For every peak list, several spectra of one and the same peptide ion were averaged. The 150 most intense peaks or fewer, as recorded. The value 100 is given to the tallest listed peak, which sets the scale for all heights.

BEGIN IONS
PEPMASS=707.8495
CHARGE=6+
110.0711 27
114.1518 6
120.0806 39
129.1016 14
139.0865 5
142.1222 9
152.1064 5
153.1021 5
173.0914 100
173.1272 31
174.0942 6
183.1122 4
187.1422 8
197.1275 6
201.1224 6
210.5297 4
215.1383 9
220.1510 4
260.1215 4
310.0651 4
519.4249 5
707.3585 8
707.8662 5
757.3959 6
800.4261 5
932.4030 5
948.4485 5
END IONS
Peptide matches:
1. LTVDKSRWQQGNVFSC(cam)SVMHEALHNHYTQKSLSLSPG (tentative, 60%)
Fragment annotation:
173.0914 y2
120.0806 F immonium
173.1272 TV-CO internal
110.0711 H immonium
215.1383 b2
187.1422 a2
201.1224 TV internal
174.0942 y2 13C
197.1275 b2-H2O
260.1215 y3
183.1122 TV-H2O internal

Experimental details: Peptide fragmentation: HCD.